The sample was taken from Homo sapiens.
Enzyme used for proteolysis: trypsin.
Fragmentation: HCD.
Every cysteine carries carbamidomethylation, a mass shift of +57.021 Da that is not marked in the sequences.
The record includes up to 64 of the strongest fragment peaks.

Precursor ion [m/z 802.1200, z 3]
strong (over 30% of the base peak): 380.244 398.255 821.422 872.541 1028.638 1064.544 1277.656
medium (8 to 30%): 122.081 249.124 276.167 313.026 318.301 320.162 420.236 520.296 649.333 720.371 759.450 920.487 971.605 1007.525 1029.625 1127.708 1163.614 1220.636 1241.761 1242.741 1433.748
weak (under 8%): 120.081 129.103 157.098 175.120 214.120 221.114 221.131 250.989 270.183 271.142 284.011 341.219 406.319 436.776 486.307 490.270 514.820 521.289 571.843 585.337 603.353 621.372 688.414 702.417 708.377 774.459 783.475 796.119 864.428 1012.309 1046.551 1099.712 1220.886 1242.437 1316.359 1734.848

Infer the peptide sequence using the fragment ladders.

The precursor is at m/z 802.1200, its charge is 3+, and its neutral mass is 2403.338 Da.

Series: y; read from: C-terminus; start: water plus a proton (19.018):
y1 175.120: +156.102 = R
y2 276.167: +101.047 = T
y4 520.296: +244.129 = maybe F + P, or L/I + M; order not shown
y5 649.333: +129.037 = E
y6 720.371: +71.038 = A
y7 821.422: +101.051 = T
y8 920.487: +99.065 = V
y9 1007.525: +87.038 = S
y10 1064.544: +57.019 = G
y11 1163.614: +99.070 = V
y12 1220.636: +57.022 = G
y13 1277.656: +57.020 = G
y(n) 1433.748: +156.092 = maybe R, or G + V; order not shown
Last y ion to whole peptide (MH+): 970.60 = a gap of unknown composition

Series: b; read from: N-terminus; start: a proton (1.007):
b(n) 688.414: +687.407 = a gap of unknown composition
b(n) 759.450: +71.036 = A
b(n) 872.541: +113.091 = L/I
b(n) 971.605: +99.064 = V
b(n) 1028.638: +57.033 = G
b(n) 1127.708: +99.070 = V
b(n) 1241.761: +114.053 = perhaps N, or G + G

Partial sequence: <gap 687.407>ALVGVGGVGSVTAE<gap 244.129>TR. Leu and Ile weigh the same, so both are written L.

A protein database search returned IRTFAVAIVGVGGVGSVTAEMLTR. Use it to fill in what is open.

IRTFAV weighs 687.407, for the gap of 687.407.
ML weighs 244.125, for the gap of 244.129.
The whole peptide comes to 2403.331 Da, against 2403.338 measured.

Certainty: very strong
Interpreted peaks:
  120.08 imm F
  129.10 internal VG-28
  157.10 internal VG
  175.12 y1
  214.12 internal GVG
  221.13 internal TF-28
  249.12 internal TF
  270.18 internal IVG
  271.14 internal GVGG
  276.17 y2
  320.16 internal TFA
  341.22 internal AIVG
  436.78 b8^2
  486.31 b9^2
  514.82 b10^2
  520.30 y4
  621.37 b13^2
  649.33 y5
  688.41 b6
  708.38 y15-18^2
  720.37 y6
  759.45 b7
  783.48 b17-18^2
  796.12 parent-18^3
  821.42 y7
  872.54 b8
  920.49 y8
  971.61 b9
  1007.53 y9
  1028.64 b10
  1064.54 y10
  1127.71 b11
  1163.61 y11
  1220.64 y12
  1241.76 b13
  1277.66 y13
  1433.75 y15